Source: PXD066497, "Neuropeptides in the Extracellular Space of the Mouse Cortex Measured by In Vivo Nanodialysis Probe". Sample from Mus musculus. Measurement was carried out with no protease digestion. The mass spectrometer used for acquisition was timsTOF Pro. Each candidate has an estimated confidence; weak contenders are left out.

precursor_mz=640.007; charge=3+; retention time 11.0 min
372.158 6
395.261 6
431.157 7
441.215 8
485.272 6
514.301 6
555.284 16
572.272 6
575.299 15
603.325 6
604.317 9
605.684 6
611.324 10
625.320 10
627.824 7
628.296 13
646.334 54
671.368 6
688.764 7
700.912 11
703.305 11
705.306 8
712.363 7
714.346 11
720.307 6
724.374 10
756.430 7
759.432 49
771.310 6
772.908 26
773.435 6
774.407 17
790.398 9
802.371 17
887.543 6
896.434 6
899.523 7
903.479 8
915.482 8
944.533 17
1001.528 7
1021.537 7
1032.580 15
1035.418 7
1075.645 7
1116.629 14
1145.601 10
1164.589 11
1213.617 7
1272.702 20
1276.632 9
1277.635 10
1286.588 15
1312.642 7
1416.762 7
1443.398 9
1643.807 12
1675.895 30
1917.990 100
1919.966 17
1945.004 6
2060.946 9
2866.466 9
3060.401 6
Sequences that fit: {"(+42.01)-AEMGSKGVTAGKIASNVQK": 0.90}
Mods: acetylation on the N-terminus
Elemental formula: C80H140N24O28S
Calculated monoisotopic mass: 1916.9990 Da
Protein match: Myc box-dependent-interacting protein 1 (Bin1, O08539)
Protein positions: 2-20
Measured neutral mass: 1916.999 Da
Fragment assignments: 431.16 is b4+, 627.82 is b13-H2O++, 700.91 is y14++, 703.31 is b7+, 759.43 is y7+, 802.37 is b8+, 1116.63 is y11+, 1675.90 is y17+, 1917.99 is prec+